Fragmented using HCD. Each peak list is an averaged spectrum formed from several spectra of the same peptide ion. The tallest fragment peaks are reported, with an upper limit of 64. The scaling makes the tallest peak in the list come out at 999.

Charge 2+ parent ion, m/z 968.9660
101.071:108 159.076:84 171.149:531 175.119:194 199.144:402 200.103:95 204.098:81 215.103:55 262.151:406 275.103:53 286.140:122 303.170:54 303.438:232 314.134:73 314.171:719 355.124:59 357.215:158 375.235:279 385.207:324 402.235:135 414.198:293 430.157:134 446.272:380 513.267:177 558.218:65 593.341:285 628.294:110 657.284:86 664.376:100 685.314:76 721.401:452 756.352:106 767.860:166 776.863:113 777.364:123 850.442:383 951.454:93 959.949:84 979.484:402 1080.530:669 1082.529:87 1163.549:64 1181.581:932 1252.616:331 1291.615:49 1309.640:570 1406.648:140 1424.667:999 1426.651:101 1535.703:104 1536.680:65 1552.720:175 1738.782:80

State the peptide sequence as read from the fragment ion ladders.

Given a precursor m/z of 968.9660 and a charge of 2+, the neutral mass equals 1935.917 Da.

We read the y series from the C-terminus, starting from water plus a proton (19.018):
y1 175.119: +156.101 = R
y2 262.151: +87.032 = S
y3 375.235: +113.084 = L/I
y4 446.272: +71.037 = A
y5 593.341: +147.069 = F
y6 664.376: +71.035 = A
y7 721.401: +57.025 = G
y8 850.442: +129.041 = E
y9 979.484: +129.042 = E
y10 1080.530: +101.046 = T
y11 1181.581: +101.051 = T
y12 1252.616: +71.035 = A
y13 1309.640: +57.024 = G
y14 1424.667: +115.027 = possibly D
y15 1552.720: +128.053 = Q
y(n) 1738.782: +186.062 = a gap that may be W, or A + D, or E + G (this step gives no order)
Delta mass, final y ion to intact peptide (MH+): 198.14 = possibly V + V

In the b series, reading runs from the N-terminus and begins at a proton (1.007):
b2 199.144: +198.137 = possibly V + V
b3 314.171: +115.027 = D
b4 385.207: +71.036 = A
b5 513.267: +128.060 = Q
b6 628.294: +115.027 = possibly D
b7 685.314: +57.020 = G
b8 756.352: +71.038 = A

Partial sequence: <gap 198.137>DAQ<gap 115.027>GATTEEGAFALSR. I and L are not distinguished.

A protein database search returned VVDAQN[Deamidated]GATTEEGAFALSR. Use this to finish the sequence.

198.137: VV, 198.137 by calculation
115.027: N[Deamidated], 115.027 by calculation
Its calculated mass is 1935.917 Da, and the precursor gives 1935.917.

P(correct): 0.99
Interpreted peaks: imm. Q = 101.071, a(2) = 171.149, y(1) = 175.119, b(2) = 199.144, internal AQ = 200.103, internal VD = 215.103, y(2) = 262.151, internal VDA = 286.140, b(3) = 314.171, a(4) = 357.215, y(3) = 375.235, b(4) = 385.207, internal VDAQ = 414.198, internal DAQN[Deamidated] = 430.157, y(4) = 446.272, b(5) = 513.267, y(5) = 593.341, b(6) = 628.294, y(6) = 664.376, b(7) = 685.314, y(7) = 721.401, b(8) = 756.352, y(15)-18(2+) = 767.860, y(15)(2+) = 776.863, y(15)(2+) M+1 = 777.364, y(8) = 850.442, y(9) = 979.484, y(10) = 1080.530, y(11) = 1181.581, y(12) = 1252.616, y(13) = 1309.640, y(14)-18 = 1406.648, y(14) = 1424.667, y(15)-17 = 1535.703, y(15) = 1552.720, y(17) = 1738.782